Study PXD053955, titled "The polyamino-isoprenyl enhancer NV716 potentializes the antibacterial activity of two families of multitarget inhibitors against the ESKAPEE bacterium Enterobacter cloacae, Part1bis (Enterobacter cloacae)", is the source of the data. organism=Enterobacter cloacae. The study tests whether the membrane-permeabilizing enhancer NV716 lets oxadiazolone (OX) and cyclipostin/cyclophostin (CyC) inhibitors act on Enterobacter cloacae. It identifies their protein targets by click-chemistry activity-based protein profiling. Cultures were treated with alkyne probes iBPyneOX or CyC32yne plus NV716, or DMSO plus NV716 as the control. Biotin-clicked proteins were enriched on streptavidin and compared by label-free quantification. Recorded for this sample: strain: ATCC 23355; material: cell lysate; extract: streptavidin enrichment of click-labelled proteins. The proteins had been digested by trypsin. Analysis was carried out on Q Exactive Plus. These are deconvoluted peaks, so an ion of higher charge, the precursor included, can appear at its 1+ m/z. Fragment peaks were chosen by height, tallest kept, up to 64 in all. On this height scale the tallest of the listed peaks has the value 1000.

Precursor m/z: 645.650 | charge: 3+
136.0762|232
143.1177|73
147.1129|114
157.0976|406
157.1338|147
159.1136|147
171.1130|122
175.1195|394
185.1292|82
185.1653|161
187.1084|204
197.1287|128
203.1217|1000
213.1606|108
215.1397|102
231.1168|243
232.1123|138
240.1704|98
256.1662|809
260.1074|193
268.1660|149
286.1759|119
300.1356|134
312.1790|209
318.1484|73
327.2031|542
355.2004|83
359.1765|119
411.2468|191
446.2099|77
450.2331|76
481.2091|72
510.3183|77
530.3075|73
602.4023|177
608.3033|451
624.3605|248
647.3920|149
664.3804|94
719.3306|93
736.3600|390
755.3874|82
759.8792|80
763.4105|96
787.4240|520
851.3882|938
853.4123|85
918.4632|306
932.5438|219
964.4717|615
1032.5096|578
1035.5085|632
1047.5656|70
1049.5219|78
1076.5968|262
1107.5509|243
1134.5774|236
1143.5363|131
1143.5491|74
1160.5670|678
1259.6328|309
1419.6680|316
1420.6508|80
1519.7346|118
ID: MVSVVC(+57.02)VQNMYNVVHR
Probability: 99%
Runners-up: none
Modified residues: carbamidomethylation on C6; Formula: C82H135N25O23S3; Calculated monoisotopic mass: 1933.9325 Da; Explained intensity: 41%; Bonds covered: 14 of 15; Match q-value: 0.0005; Protein's organism: Enterobacter cloacae
Peak assignments:
136.0762|232 <imm(Y)>
143.1177|73 <?>
147.1129|114 <?>
157.0976|406 <?>
157.1338|147 <?>
159.1136|147 <?>
171.1130|122 <?>
175.1195|394 <y1+>
185.1292|82 <?>
185.1653|161 <?>
187.1084|204 <?>
197.1287|128 <?>
203.1217|1000 <a2+>
213.1606|108 <?>
215.1397|102 <?>
231.1168|243 <b2+>
232.1123|138 <?>
240.1704|98 <?>
256.1662|809 <?>
260.1074|193 <?>
268.1660|149 <int VSV-H2O>
286.1759|119 <int VSV>
300.1356|134 <b3-H2O+>
312.1790|209 <y2+>
318.1484|73 <b3+>
327.2031|542 <?>
355.2004|83 <?>
359.1765|119 <int VVC(+57.02)>
411.2468|191 <y3+>
446.2099|77 <int SVVC(+57.02)>
450.2331|76 <?>
481.2091|72 <?>
510.3183|77 <y4+>
530.3075|73 <?>
602.4023|177 <?>
608.3033|451 <?>
624.3605|248 <y5+>
647.3920|149 <?>
664.3804|94 <?>
719.3306|93 <?>
736.3600|390 <?>
755.3874|82 <?>
759.8792|80 <y12++>
763.4105|96 <?>
787.4240|520 <y6+>
851.3882|938 <?>
853.4123|85 <?>
918.4632|306 <y7+>
932.5438|219 <?>
964.4717|615 <?>
1032.5096|578 <y8+>
1035.5085|632 <?>
1047.5656|70 <?>
1049.5219|78 <?>
1076.5968|262 <?>
1107.5509|243 <?>
1134.5774|236 <?>
1143.5363|131 <y9-NH3+>
1143.5491|74 <?>
1160.5670|678 <y9+>
1259.6328|309 <y10+>
1419.6680|316 <y11+>
1420.6508|80 <y11+ 13C>
1519.7346|118 <?>